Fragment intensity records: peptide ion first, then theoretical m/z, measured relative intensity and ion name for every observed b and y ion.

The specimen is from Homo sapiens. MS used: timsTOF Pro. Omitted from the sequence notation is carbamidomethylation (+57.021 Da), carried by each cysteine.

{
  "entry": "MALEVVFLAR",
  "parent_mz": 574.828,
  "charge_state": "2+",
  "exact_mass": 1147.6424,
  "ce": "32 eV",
  "Mz": [359.2401, 506.3085, 605.3770, 643.3484, 704.4454, 833.4880, 946.5720, 1017.6091],
  "RelativeIntensity": [85, 47, 59, 84, 79, 42, 100, 68],
  "annotation": ["y3", "y4", "y5", "b6", "y6", "y7", "y8", "y9"]
}

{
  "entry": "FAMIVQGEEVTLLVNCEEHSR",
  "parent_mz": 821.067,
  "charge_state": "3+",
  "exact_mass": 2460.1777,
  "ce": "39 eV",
  "Mz": [219.1128, 350.1533, 399.2099, 463.2374, 466.1880, 515.7222, 528.2525, 562.3058, 572.2642, 657.2951, 679.3301, 690.3643, 817.3257, 876.4284, 886.4176, 931.3687, 950.4469, 999.9811, 1005.4710, 1030.4370, 1056.5232, 1104.5394, 1122.0433, 1143.5211, 1157.5619, 1256.6052, 1357.6528, 1456.7213, 1585.7639],
  "RelativeIntensity": [49, 94, 28, 45, 99, 100, 60, 92, 72, 37, 66, 5, 65, 56, 37, 69, 58, 41, 48, 6, 53, 53, 42, 50, 51, 28, 19, 69, 41],
  "annotation": ["b2", "b3", "y3", "b4", "y7++", "y8++", "y4", "b5", "y9++", "y5", "y11++", "b6", "y6", "b8", "y15++", "y7", "y16++", "y17++", "b9", "y8", "y18++", "b10", "y19++", "y9", "y20++", "y10", "y11", "y12", "y13"]
}

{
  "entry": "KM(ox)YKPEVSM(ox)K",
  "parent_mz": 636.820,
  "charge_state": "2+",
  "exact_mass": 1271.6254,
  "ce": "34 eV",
  "Mz": [439.2010, 480.2487, 609.2913, 664.3487, 834.4390, 892.4597, 979.4918, 1126.5271],
  "RelativeIntensity": [100, 97, 48, 71, 88, 47, 42, 8],
  "annotation": ["b3", "y4", "y5", "b5", "y7", "b7", "b8", "b9"]
}

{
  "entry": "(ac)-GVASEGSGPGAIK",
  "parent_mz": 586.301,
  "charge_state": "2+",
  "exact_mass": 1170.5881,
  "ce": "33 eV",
  "Mz": [260.1969, 486.2195, 687.2944, 784.3472, 841.3687, 902.4578, 912.4058, 973.4949, 1025.4899],
  "RelativeIntensity": [77, 52, 42, 79, 86, 100, 58, 87, 51],
  "annotation": ["y2", "b5", "b8", "b9", "b10", "y10", "b11", "y11", "b12"]
}

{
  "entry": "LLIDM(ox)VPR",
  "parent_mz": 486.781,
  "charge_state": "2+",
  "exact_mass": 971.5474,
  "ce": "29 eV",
  "Mz": [227.1754, 518.2755, 633.3025, 701.3902, 746.3865, 859.4706],
  "RelativeIntensity": [100, 98, 62, 100, 87, 24],
  "annotation": ["b2", "y4", "y5", "b6", "y6", "y7"]
}

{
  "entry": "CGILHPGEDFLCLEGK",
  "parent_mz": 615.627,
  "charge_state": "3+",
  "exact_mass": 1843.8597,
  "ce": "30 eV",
  "Mz": [204.1343, 333.1768, 444.2275, 490.2188, 563.7529, 581.2864, 606.2916, 632.7975, 719.3756, 757.8690, 821.3737, 842.9218, 981.4710, 1110.5135, 1167.5350, 1264.5878],
  "RelativeIntensity": [56, 44, 37, 27, 41, 57, 100, 56, 34, 12, 67, 49, 21, 33, 29, 45],
  "annotation": ["y2", "y3", "b4", "b9++", "b10++", "b5", "y5", "y11++", "y6", "y13++", "b14++", "y15++", "y8", "y9", "y10", "y11"]
}

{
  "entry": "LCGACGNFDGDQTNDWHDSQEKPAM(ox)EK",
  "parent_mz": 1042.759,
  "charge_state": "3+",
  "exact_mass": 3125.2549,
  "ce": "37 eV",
  "Mz": [402.1806, 532.2581, 562.2112, 591.2807, 619.2327, 751.3406, 848.4182, 980.4287, 1167.4193, 1178.5358, 1197.5006, 1315.5947],
  "RelativeIntensity": [30, 53, 60, 100, 88, 29, 55, 27, 57, 42, 51, 25],
  "annotation": ["b4", "y9++", "b5", "y5", "b6", "y12++", "y7", "y16++", "b11", "y10", "y20++", "y11"]
}

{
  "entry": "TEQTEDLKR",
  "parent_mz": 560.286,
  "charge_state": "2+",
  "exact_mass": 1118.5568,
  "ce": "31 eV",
  "Mz": [303.2139, 359.1561, 416.2980, 531.3250, 660.3675, 761.4152, 889.4738, 1018.5164],
  "RelativeIntensity": [47, 61, 74, 56, 63, 100, 54, 34],
  "annotation": ["y2", "b3", "y3", "y4", "y5", "y6", "y7", "y8"]
}

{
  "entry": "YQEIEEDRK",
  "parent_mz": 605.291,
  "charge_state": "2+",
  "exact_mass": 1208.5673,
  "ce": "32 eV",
  "Mz": [292.1292, 547.2834, 676.3260, 789.4101, 792.3410, 918.4527],
  "RelativeIntensity": [54, 51, 100, 61, 37, 49],
  "annotation": ["b2", "y4", "y5", "y6", "b6", "y7"]
}

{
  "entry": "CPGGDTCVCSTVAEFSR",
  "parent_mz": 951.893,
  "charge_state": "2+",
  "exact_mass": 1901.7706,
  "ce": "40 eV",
  "Mz": [315.1122, 409.2194, 487.1606, 538.2620, 588.2083, 609.2991, 708.3675, 748.2389, 809.4152, 847.3073, 896.4472, 1007.3380, 1056.4779, 1094.3700, 1155.5463, 1294.4861, 1494.5658, 1588.6730],
  "RelativeIntensity": [81, 80, 84, 92, 82, 51, 51, 56, 52, 100, 49, 41, 74, 17, 43, 57, 23, 41],
  "annotation": ["b3", "y3", "b5", "y4", "b6", "y5", "y6", "b7", "y7", "b8", "y8", "b9", "y9", "b10", "y10", "b12", "b14", "y14"]
}

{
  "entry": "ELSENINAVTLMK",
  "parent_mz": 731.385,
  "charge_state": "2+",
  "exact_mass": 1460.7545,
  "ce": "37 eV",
  "Mz": [391.2374, 492.2850, 591.3535, 662.3906, 686.3356, 776.4335, 889.5176, 1003.5605, 1132.6030, 1219.6351],
  "RelativeIntensity": [8, 24, 77, 62, 61, 50, 44, 100, 80, 73],
  "annotation": ["y3", "y4", "y5", "y6", "b6", "y7", "y8", "y9", "y10", "y11"]
}

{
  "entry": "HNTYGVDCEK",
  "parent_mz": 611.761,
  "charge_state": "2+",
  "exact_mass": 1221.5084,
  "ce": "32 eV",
  "Mz": [252.1091, 353.1568, 436.1860, 516.2202, 551.2130, 573.2416, 650.2814, 672.3100, 707.3029, 787.3369, 870.3662, 947.3676, 971.4139, 1076.4102, 1085.4568],
  "RelativeIntensity": [54, 52, 67, 42, 50, 30, 49, 22, 100, 42, 22, 29, 23, 34, 37],
  "annotation": ["b2", "b3", "y3", "b4", "y4", "b5", "y5", "b6", "y6", "b7", "y7", "b8", "y8", "b9", "y9"]
}

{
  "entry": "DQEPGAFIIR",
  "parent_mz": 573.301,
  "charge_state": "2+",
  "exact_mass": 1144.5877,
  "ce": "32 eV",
  "Mz": [244.0928, 288.2030, 373.1354, 401.2871, 548.3555, 598.2467, 619.3926, 676.4141, 773.4669, 902.5094],
  "RelativeIntensity": [77, 55, 54, 43, 33, 8, 49, 63, 100, 51],
  "annotation": ["b2", "y2", "b3", "y3", "y4", "b6", "y5", "y6", "y7", "y8"]
}

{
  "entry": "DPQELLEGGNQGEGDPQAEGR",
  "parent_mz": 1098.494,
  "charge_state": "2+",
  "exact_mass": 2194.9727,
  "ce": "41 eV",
  "Mz": [232.1404, 361.1830, 470.1881, 583.2722, 657.3315, 696.3563, 825.3989, 882.4203, 958.4225, 1257.5454, 1314.5669, 1371.5884, 1424.6288, 1500.6310],
  "RelativeIntensity": [100, 60, 96, 70, 94, 72, 49, 80, 72, 49, 41, 25, 56, 77],
  "annotation": ["y2", "y3", "b4", "b5", "y6", "b6", "b7", "b8", "y9", "y12", "y13", "y14", "b14", "y15"]
}